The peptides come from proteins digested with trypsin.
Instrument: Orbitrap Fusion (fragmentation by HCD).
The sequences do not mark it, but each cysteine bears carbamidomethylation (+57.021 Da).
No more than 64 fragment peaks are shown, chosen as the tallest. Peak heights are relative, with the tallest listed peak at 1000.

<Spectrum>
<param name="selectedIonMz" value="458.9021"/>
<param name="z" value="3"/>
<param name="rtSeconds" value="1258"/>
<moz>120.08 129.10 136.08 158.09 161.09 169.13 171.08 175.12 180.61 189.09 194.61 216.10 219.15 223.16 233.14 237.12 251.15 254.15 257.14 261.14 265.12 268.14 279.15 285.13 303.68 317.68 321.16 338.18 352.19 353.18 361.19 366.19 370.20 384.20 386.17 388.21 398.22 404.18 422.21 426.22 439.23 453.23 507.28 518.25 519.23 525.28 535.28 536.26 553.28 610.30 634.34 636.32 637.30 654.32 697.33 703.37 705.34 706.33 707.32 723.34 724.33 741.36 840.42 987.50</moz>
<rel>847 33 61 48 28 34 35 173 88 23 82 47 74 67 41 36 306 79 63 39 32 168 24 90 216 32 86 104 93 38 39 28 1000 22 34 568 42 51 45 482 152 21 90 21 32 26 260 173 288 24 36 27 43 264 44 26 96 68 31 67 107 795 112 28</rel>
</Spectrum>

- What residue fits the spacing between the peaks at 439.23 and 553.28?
  A difference of 114.05 is observed; it matches asparagine (N), residue mass 114.04.

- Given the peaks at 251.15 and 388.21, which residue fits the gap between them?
  It works out to 137.06, which fits histidine (H) (residue mass 137.06).

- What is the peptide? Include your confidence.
  HLHFVSTNTYR, very strong, 99%

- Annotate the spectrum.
  - 370.20: b3-H2O
- 120.08: immonium F
- 741.36: y6
- 388.21: b3
- 251.15: b2
- 553.28: y4
- 654.32: y5
- 535.28: b4
- 175.12: y1
- 268.14: b4++
- 439.23: y3
- 840.42: y7
- 724.33: y6-NH3
- 338.18: y2
- 352.19: b6-H2O++
- 285.13: internal HF
- 507.28: a4
- 321.16: y2-NH3
- 194.61: b3++
- 723.34: y6-H2O
- 223.16: a2
- 257.14: internal HF-CO
- 136.08: immonium Y
- 158.09: y1-NH3
- 216.10: internal TN
- 422.21: y3-NH3
- 637.30: y5-NH3
- 398.22: internal LHF
- 233.14: b2-H2O
- 361.19: b6++
- 237.12: internal TY-CO
- 171.08: internal ST-H2O
- 317.68: b5++
- 265.12: internal TY
- 987.50: y8
- 161.09: internal ST-CO
- 636.32: y5-H2O
- 703.37: b6-H2O
- 189.09: internal ST
- 384.20: internal HFV
- 453.23: prec-NH3+++

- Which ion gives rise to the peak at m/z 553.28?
  The ion y4 gives the peak at m/z 553.28; it corresponds to the last 4 residues (NTYR), charge 1+.

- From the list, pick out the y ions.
  y1, y2, y3, y4, y5, y6, y7 and y8.